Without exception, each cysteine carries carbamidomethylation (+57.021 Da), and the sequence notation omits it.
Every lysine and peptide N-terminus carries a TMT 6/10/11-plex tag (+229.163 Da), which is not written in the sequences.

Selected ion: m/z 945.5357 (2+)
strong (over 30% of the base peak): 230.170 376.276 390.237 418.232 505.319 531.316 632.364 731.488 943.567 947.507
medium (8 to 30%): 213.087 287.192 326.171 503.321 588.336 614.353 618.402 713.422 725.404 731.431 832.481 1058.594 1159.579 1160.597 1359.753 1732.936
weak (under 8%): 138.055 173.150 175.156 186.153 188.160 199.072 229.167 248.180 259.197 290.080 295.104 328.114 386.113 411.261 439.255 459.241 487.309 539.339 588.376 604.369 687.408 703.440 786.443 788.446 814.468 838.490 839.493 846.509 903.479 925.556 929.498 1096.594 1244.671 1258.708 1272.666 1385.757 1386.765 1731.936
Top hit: GMITVTDPDLIEK
Probability: 99%
Other possibilities: none in contention
Mods: only the fixed ones; Molecular formula: C78[13C]8H146N16[15N]2O26S; Calculated mass: 1889.0585 Da; Matched intensity: 87%; Bonds covered: 12 of 12; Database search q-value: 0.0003; From protein: Ubiquitin-like modifier-activating enzyme 6 (UBA6, A0AVT1); Order not fixed by the main ion series: none
Matched peaks: int. DP at 213.09, tag ion at 230.17, a(1) at 259.20, b(1) at 287.19, int. PDL at 326.17, int. DPD at 328.11, y(1) at 376.28, a(2) at 390.24, b(2) at 418.23, int. PDLI at 439.26, y(2)-H2O at 487.31, a(3) at 503.32, y(2) at 505.32, b(3) at 531.32, a(4) at 604.37, b(4)-H2O at 614.35, y(3) at 618.40, b(4) at 632.36, a(5) at 703.44, b(5)-H2O at 713.42, b(5) at 731.43, y(4) at 731.49, b(6)-H2O at 814.47, b(6) at 832.48, y(5) at 846.51, y(6)-H2O at 925.56, b(7)-H2O at 929.50, y(6) at 943.57, b(7) at 947.51, y(7) at 1058.59, b(9) at 1159.58, a(10) at 1244.67, y(9) at 1258.71, b(10) at 1272.67, y(10) at 1359.75, b(11) at 1385.76, b(11) 13C at 1386.77

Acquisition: Source organism: Homo sapiens. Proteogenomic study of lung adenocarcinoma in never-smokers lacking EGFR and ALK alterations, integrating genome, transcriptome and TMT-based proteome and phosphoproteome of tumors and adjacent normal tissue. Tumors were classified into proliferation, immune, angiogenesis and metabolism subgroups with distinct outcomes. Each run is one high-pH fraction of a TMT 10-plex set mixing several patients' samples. Conditions of this sample: material: lung tissue; clinical group: never-smoker lung adenocarcinoma without EGFR or ALK alteration; extract: tryptic peptides, high-pH reversed-phase fraction, global proteome; fraction: 10. Peptides were generated by digestion with trypsin. Mass spectrometer Q Exactive, fragmentation HCD.